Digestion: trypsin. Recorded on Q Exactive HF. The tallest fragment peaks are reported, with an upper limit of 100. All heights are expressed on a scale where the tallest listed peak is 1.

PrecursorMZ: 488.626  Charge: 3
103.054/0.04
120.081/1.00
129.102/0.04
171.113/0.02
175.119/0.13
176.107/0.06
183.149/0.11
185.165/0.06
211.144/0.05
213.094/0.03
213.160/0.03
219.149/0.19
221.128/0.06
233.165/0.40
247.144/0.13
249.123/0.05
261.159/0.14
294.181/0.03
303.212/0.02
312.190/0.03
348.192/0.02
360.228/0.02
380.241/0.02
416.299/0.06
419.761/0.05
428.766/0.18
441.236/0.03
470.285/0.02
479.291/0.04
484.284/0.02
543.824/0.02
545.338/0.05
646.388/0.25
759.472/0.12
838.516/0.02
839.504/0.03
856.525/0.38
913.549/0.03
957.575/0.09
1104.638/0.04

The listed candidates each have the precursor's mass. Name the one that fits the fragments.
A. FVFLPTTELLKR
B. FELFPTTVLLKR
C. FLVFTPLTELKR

Final answer: C, FLVFTPLTELKR.

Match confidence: near certain
Explained peaks: 120.08 is immonium F; 175.12 is y1; 183.15 is int. PL-28; 185.17 is int. LV-28; 211.14 is int. PL; 213.16 is int. LV; 219.15 is int. VF-28; 221.13 is int. FT-28; 233.17 is a2; 247.14 is int. VF; 249.12 is int. FT; 261.16 is b2; 294.18 is int. TPL-18; 303.21 is y2; 312.19 is int. TPL; 348.19 is int. VFT; 360.23 is b3; 380.24 is y6^2; 416.30 is y3; 419.76 is y7-18^2; 428.77 is y7^2; 441.24 is int. PLTE; 470.29 is y8-18^2; 479.29 is y8^2; 543.82 is y9-18^2; 545.34 is y4; 646.39 is y5; 759.47 is y6; 838.52 is y7-18; 839.50 is y7-17; 856.53 is y7; 957.58 is y8; 1104.64 is y9